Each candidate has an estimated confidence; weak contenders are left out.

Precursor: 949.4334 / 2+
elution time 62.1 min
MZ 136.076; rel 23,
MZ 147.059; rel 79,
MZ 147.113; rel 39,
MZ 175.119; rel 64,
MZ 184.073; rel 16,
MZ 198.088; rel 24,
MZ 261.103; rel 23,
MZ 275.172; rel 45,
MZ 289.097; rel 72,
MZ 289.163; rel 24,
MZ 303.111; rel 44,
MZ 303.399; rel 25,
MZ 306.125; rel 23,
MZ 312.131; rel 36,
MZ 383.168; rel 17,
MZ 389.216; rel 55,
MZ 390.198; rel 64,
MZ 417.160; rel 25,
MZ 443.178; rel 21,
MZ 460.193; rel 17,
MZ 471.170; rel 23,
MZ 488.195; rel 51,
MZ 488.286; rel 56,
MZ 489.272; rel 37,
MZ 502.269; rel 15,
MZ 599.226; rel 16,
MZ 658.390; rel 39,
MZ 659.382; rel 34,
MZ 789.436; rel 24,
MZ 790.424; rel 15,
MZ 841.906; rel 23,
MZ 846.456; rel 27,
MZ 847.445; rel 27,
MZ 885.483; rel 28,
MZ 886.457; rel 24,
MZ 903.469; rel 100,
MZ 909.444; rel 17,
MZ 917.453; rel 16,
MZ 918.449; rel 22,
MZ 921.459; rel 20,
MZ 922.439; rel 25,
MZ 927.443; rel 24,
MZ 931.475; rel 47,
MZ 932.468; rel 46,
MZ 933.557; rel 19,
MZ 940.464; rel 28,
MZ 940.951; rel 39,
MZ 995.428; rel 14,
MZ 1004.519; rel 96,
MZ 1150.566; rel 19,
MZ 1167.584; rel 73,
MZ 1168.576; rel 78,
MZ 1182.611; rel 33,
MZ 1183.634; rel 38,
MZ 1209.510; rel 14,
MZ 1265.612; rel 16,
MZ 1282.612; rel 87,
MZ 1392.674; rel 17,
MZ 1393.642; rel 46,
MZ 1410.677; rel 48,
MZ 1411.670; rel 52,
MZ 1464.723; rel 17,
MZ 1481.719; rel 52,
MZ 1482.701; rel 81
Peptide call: GGC(pam)QAQDYTGGMGIVNGAK [confident]
PTMs: propionamide on C3; Formula: C77H124N24O28S2; Bond coverage: 14 of 18; Observed mass: 1896.852 Da; Order taken from the database: G1-C3, G13-I14, G17-A18
Fragment assignments: Y immonium at 136.076, y1 at 147.113, a3 at 261.103, y3 at 275.172, b3 at 289.097, int(C(pam)Q) at 303.111, y4 at 389.216, b4 at 417.160, b5-NH3 at 471.170, b5 at 488.195, y5 at 488.286, b6-NH3 at 599.226, y7 at 658.390, y8 at 789.436, y9 at 846.456, y10-NH3 at 886.457, y10 at 903.469, y11 at 1004.519, y12-NH3 at 1150.566, y12 at 1167.584, y13 at 1282.612, y14-H2O at 1392.674, y14-NH3 at 1393.642, y14 at 1410.677, y14 iso1 at 1411.670, y15 at 1481.719

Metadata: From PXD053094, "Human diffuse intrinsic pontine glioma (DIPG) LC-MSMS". organism=Homo sapiens. Recorded for this sample: material: anti-Flag immunoprecipitate from whole-cell lysate; extract: Flag affinity pull-down, SDS-PAGE gel bands. Proteins were proteolysed with trypsin. Precursors were fragmented using HCD; instrument: Q Exactive HF.